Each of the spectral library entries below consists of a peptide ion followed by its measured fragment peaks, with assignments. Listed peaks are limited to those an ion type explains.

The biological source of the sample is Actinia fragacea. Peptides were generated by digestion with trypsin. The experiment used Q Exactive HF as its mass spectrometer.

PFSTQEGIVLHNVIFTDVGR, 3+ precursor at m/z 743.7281
[101.071 8] "imm Q";
[110.071 47] "imm H";
[120.081 58] "imm F";
[171.112 10] "internal-GI";
[175.118 18] "y1";
[217.133 100] "a2";
[245.128 42] "b2";
[331.209 45] "y3";
[332.159 19] "b3";
[547.282 14] "y5";
[579.306 17] "y10++";
[662.334 14] "b12++";
[662.836 17] "b12++ iso1";
[694.349 45] "y6";
[711.867 12] "b13++";
[770.429 10] "y14++";
[770.931 11] "y14++ iso1";
[807.433 53] "y7";
[834.952 8] "y15++";
[890.469 12] "y16-NH3++";
[890.970 16] "y16-NH3++ iso1";
[906.505 28] "y8";
[949.504 12] "y17++";
[959.472 11] "b9";
[993.021 39] "y18++";
[1020.544 54] "y9";
[1066.553 17] "y19++";
[1157.599 41] "y10";
[1191.604 12] "b11-H2O";
[1192.608 13] "b11-NH3";
[1270.690 21] "y11";
[1369.750 12] "y12"
Reliability: near certain, 99%

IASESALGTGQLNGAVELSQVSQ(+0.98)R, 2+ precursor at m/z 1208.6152
[175.118 20] "y1";
[185.128 7] "b2";
[270.107 8] "internal-ASE-H2O";
[272.160 14] "b3";
[288.117 7] "internal-ASE";
[304.159 8] "y2";
[343.197 9] "internal-ALGT";
[375.150 13] "internal-ASES";
[383.191 9] "b4-H2O";
[391.192 60] "y3";
[401.201 11] "b4";
[470.224 23] "b5-H2O";
[488.233 11] "b5";
[490.260 28] "y4";
[531.275 10] "a6";
[541.261 31] "b6-H2O";
[559.270 44] "b6";
[618.315 22] "y5";
[644.356 8] "a7";
[654.339 12] "b7-H2O";
[672.353 16] "b7";
[705.349 70] "y6";
[812.412 14] "b9-H2O";
[818.434 40] "y7";
[830.417 8] "b9";
[869.430 7] "b10-H2O";
[920.971 7] "y18-NH3++";
[947.476 75] "y8";
[997.494 10] "b11-H2O";
[1015.505 7] "b11";
[1046.544 50] "y9";
[1110.571 7] "b12-H2O";
[1117.576 17] "y10";
[1128.583 8] "b12";
[1174.603 55] "y11";
[1288.646 81] "y12";
[1401.734 50] "y13";
[1529.792 21] "y14";
[1586.812 61] "y15";
[1670.817 9] "y16-NH3";
[1687.860 38] "y16";
[1727.861 23] "y17-NH3";
[1744.877 100] "y17";
[1857.966 31] "y18";
[1928.991 12] "y19"
Reliability: near certain, 99%